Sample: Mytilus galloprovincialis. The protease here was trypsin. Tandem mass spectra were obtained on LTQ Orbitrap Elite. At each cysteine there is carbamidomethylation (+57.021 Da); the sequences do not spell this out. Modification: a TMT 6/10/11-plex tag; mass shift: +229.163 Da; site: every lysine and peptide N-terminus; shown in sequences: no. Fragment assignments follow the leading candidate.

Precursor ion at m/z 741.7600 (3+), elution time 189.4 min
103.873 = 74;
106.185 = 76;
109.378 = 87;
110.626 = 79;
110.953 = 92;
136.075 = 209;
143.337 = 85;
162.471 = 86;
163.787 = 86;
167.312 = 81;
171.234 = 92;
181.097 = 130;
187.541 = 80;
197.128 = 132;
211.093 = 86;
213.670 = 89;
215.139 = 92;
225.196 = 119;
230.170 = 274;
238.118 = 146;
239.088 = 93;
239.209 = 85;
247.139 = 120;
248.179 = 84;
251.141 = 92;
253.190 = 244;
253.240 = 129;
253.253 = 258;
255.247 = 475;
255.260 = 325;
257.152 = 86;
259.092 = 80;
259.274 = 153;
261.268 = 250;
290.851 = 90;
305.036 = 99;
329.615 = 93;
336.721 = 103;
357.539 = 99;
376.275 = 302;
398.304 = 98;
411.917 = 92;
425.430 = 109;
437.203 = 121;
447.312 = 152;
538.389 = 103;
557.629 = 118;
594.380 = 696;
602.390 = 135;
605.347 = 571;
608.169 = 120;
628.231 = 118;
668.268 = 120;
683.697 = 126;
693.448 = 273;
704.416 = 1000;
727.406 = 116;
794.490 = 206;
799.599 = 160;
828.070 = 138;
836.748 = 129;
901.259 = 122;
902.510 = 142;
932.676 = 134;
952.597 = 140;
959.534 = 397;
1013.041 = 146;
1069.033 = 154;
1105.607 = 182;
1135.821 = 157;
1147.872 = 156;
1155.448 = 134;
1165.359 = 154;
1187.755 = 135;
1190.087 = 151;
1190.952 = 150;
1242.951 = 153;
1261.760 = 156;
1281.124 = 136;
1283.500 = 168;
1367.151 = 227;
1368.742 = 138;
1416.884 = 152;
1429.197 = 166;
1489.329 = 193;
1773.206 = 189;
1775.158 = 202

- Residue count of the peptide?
  Peptide length = 16 residues.

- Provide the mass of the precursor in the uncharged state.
  2222.258 Da, which is the difference m/z − 1.00728 multiplied by 3.

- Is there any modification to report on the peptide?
  No, none.

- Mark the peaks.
  376.275 [y1], 447.312 [y2], 594.380 [y3], 693.448 [y4], 794.490 [y5], 605.347 [b3], 704.416 [b4], 902.510 [b6], 959.534 [b7], 230.170 [whole tag]

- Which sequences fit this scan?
  VFEVPTGVEELTVFAK
Confidence: 99%
Other candidates: none found